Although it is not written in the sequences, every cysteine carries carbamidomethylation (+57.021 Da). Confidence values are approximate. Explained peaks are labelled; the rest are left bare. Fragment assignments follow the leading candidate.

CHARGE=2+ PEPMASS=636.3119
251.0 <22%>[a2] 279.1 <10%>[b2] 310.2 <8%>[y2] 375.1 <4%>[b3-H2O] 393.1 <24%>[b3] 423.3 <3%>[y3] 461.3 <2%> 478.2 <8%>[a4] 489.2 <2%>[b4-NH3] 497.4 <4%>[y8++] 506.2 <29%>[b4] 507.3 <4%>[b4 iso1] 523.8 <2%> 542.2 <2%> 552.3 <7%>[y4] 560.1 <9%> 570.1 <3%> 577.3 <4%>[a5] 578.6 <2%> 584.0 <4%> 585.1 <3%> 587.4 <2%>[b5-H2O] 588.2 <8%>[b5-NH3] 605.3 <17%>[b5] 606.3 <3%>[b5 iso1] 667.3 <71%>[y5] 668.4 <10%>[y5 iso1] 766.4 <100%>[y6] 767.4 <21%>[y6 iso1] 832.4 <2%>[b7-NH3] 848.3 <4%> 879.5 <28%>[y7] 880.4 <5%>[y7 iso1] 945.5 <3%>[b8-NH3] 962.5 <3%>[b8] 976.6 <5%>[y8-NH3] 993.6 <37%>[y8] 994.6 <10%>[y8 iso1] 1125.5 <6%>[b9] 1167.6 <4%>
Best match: DYNLVDEIYK 99%
Formula: C58H86N12O20 | Monoisotopic mass: 1270.6081 Da | Mass error: +0.9 ppm | Backbone bonds with an ion: 8 of 9 | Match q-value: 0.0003 | From protein: DUF31 domain-containing protein (mhp367, Q600T7) | Organism: Mesomycoplasma hyopneumoniae | Observed mass: 1270.609 Da

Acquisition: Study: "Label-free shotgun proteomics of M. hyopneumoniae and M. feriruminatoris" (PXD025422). Organisms in this study: Mesomycoplasma hyopneumoniae 232 and Mycoplasma feriruminatoris. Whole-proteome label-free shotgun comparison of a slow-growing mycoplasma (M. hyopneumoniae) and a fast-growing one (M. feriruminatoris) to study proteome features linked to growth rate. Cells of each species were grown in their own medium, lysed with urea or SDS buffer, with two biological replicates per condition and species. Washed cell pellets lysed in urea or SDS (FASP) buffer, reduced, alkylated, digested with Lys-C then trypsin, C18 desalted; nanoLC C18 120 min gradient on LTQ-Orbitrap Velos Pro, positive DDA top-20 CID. Sample details: strain: 232; material: cells; medium: Hayflick medium without glucose with 0.5% sodium pyruvate; time: 48 h growth. Digested with trypsin. The mass spectrometer used was LTQ Orbitrap Velos, with CID as the fragmentation method. The fragment scans are low resolution (about ±0.5 m/z).